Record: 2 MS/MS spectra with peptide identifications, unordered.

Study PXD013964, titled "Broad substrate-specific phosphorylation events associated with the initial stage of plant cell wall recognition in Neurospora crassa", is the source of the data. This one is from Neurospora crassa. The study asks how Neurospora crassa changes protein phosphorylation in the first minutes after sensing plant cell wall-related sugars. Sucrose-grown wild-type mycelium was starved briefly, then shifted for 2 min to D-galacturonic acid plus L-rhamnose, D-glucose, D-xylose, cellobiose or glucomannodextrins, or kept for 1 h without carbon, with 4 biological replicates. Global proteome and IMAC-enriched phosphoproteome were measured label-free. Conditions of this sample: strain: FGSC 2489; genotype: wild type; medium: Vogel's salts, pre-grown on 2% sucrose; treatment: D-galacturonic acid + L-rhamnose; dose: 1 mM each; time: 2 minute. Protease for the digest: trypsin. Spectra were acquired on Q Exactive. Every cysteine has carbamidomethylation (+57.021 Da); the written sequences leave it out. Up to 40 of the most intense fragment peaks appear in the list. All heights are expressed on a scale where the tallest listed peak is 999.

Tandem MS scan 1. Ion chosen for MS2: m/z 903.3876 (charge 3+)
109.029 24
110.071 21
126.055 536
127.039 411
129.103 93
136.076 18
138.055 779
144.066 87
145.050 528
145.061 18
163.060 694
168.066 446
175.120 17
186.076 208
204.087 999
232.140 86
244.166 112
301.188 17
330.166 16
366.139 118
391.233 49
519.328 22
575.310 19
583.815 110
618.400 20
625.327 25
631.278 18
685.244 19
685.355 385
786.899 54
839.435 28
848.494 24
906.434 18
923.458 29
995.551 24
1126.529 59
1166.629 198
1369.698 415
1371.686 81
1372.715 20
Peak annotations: {"y1-H2O+": 129.10, "oxonium HexNAc fragment": 138.06, "oxonium HexNAc fragment": 144.07, "oxonium HexNAc-2H2O": 168.07, "oxonium HexNAc-H2O": 186.08, "oxonium HexNAc": 204.09, "y2+": 244.17, "y5-NH3++": 301.19, "int. TEV": 330.17, "oxonium HexHexNAc": 366.14, "y3+": 391.23, "y4+": 519.33, "Y0++": 583.82, "y5+": 618.40, "b6-NH3+": 631.28, "Y1++": 685.36, "Y2++": 786.90, "y7+": 848.49, "b8-NH3+": 906.43, "b8+": 923.46, "y8+": 995.55, "Y0+": 1166.63, "Y1+": 1369.70}
Call: GN[+1540.5285]FTEVKFPK via the M+1 peak
ID confidence: 0.90
Also possible: -
Backbone bonds with an ion: 6 of 9
Order not shown by the fragments: G1-N2, T4-E5, P9-K10

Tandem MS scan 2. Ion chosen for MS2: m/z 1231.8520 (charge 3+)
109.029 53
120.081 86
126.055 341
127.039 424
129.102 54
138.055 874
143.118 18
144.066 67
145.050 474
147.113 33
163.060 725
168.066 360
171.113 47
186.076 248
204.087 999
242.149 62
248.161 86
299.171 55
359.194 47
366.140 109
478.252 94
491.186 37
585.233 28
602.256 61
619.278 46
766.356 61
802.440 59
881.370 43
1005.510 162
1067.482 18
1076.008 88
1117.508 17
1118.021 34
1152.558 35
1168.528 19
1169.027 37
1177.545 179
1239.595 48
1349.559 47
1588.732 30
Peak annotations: {"Imm-F": 120.08, "y1-H2O+": 129.10, "oxonium HexNAc fragment": 138.06, "oxonium HexNAc fragment": 144.07, "y1+": 147.11, "oxonium HexNAc-2H2O": 168.07, "oxonium HexNAc-H2O": 186.08, "oxonium HexNAc": 204.09, "y2+": 248.16, "y3-H2O+": 359.19, "oxonium HexHexNAc": 366.14, "y4+": 478.25, "b4+": 491.19, "b5-NH3+": 602.26, "b5+": 619.28, "b6+": 766.36, "y7+": 802.44, "b7+": 881.37, "Y0++": 1076.01, "Y1++": 1177.55, "b11+": 1349.56}
Call: FDNNKFDSFSFPN[+1540.5285]LTETK via the M+2 peak
ID confidence: 0.90
Also possible: -
Backbone bonds with an ion: 8 of 17
Order not shown by the fragments: F1-N4, S8-F11, P12-L14, T15-E16